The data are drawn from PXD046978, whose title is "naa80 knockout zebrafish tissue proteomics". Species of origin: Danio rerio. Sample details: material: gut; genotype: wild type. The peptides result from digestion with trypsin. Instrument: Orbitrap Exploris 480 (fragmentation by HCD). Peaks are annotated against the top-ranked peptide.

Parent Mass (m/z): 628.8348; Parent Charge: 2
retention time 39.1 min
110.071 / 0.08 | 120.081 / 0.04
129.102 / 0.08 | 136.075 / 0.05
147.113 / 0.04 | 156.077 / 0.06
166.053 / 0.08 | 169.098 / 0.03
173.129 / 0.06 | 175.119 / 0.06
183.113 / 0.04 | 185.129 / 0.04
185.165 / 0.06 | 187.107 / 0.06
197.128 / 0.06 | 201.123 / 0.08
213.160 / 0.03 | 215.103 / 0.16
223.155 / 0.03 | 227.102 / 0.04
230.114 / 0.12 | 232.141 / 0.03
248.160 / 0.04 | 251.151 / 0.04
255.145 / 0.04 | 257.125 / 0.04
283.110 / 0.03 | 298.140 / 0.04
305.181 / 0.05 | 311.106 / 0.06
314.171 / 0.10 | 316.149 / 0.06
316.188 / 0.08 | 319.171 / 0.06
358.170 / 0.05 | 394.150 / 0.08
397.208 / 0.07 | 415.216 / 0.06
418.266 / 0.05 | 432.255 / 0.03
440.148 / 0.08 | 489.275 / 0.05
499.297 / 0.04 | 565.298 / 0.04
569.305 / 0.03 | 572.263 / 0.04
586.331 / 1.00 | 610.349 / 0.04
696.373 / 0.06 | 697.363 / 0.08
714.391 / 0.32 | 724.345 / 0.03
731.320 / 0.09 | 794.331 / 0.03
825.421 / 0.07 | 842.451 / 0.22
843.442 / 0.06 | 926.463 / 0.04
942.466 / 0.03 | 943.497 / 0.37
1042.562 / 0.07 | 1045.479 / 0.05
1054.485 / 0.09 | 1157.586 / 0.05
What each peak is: 175.119 (y1 +R) | 232.141 (y2 +G) | 319.171 (y3 +S) | 432.255 (y4 +L) | 489.275 (y5 +G) | 586.331 (y6 +P) | 714.391 (y7 +Q) | 842.451 (y8 +Q) | 943.497 (y9 +T) | 1042.562 (y10 +V) | 1157.586 (y11 +D) | 215.103 (b2 +VD) | 314.171 (b3 +V) | 415.216 (b4 +T) | 825.421 (b8) | 569.305 (y6-NH3) | 696.373 (y7-H2O) | 697.363 (y7-NH3) | 926.463 (y9-NH3) | 397.208 (b4-H2O) | 187.107 (a2) | 173.129 (int. VT-CO) | 183.113 (int. VT-H2O) | 201.123 (int. VT) | 230.114 (int. TQ) | 257.125 (int. QQ) | 298.140 (int. DVT-H2O) | 316.149 (int. DVT) | 358.170 (int. TQQ)
Possible peptides:
1) VDVTQQPGLSGR (99%)
Molecular formula: C52H89N17O19; Calculated mass: 1255.6521 Da; Bonds covered: 11 of 11; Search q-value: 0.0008; Protein: Zgc:112303 (tmx4, Q4KMD4); Taxon: Danio rerio; Order not shown by the fragments: none